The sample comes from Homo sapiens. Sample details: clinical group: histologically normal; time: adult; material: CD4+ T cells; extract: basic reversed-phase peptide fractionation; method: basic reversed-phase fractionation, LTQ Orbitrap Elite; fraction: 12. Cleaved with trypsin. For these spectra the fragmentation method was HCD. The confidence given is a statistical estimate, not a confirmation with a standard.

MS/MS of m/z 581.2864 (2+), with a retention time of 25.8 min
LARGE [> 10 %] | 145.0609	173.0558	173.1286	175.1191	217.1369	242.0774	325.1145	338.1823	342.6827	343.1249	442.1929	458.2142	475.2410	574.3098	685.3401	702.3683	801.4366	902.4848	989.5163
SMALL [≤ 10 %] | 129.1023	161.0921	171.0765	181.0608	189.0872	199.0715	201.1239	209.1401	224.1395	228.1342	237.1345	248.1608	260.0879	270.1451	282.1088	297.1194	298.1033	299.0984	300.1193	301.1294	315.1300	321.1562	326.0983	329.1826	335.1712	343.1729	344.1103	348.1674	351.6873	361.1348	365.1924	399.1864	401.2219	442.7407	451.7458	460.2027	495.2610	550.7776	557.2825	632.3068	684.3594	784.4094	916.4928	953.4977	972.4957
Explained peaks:
145.0609 → a1
161.0921 → int. ST-CO
171.0765 → int. ST-H2O
173.0558 → b1
173.1286 → int. TV-CO
175.1191 → y1
189.0872 → int. ST
201.1239 → int. TV
209.1401 → int. VH-CO
228.1342 → int. VQ
237.1345 → int. VH
242.0774 → b2-H2O
260.0879 → b2
301.1294 → int. HY
321.1562 → y2-NH3
329.1826 → int. TVQ
338.1823 → y2
343.1249 → b3-H2O
343.1729 → y5-NH3²⁺
351.6873 → y5²⁺
361.1348 → b3
365.1924 → int. QVH
401.2219 → y6²⁺
442.1929 → b4-H2O
442.7407 → y7-H2O²⁺
451.7458 → y7²⁺
458.2142 → y3-NH3
460.2027 → b4
475.2410 → y3
495.2610 → y8²⁺
557.2825 → y4-NH3
574.3098 → y4
685.3401 → y5-NH3
702.3683 → y5
784.4094 → y6-NH3
801.4366 → y6
902.4848 → y7
972.4957 → y8-NH3
989.5163 → y8
Putative IDs:
* (carb)-ESTVQVHYR: near certain
Formula: C49H76N16O17
Monoisotopic mass: 1160.5574 Da
Cleavages seen: 8 of 8
Protein: T-cell surface glycoprotein CD3 delta chain (CD3D, P04234)
Protein positions: 83-91
Order not fixed by the main ion series: none